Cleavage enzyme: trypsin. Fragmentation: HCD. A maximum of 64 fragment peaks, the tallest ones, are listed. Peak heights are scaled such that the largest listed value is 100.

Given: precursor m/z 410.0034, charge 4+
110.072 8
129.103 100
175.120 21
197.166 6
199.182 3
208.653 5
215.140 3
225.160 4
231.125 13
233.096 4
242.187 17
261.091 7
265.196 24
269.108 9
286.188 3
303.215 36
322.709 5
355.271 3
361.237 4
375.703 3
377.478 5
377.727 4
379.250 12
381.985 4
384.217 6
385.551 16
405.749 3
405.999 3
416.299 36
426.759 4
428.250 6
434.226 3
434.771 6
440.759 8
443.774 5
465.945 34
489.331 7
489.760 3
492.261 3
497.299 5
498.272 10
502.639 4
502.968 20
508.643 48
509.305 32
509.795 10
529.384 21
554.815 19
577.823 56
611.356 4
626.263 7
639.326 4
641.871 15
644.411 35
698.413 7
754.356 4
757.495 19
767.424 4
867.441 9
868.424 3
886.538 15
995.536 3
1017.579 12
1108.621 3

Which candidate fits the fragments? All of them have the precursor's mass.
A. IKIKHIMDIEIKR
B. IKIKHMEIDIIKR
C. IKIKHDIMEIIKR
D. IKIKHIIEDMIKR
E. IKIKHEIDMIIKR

Select B (IKIKHMEIDIIKR).

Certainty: confident, 99%
Ion assignments: 110.07 is imm. H; 175.12 is y1; 208.65 is y3++; 225.16 is b2-NH3; 233.10 is int(ME-CO); 242.19 is b2; 261.09 is int(ME); 265.20 is y4++; 269.11 is int(HM); 286.19 is y2-NH3; 303.22 is y2; 322.71 is y5++; 355.27 is b3; 379.25 is y6++; 385.55 is y9+++; 405.75 is prec-NH3++++; 406.00 is prec-NH3++++ isotope; 416.30 is y3; 428.25 is y10+++; 434.77 is y7-H2O++; 440.76 is b7++; 443.77 is y7++; 465.95 is y11+++; 497.30 is b8++; 508.64 is y12+++; 529.38 is y4; 554.82 is b9++; 577.82 is y9++; 611.36 is b10++; 641.87 is y10++; 644.41 is y5; 698.41 is y11++; 757.50 is y6; 886.54 is y7; 1017.58 is y8; 1108.62 is b9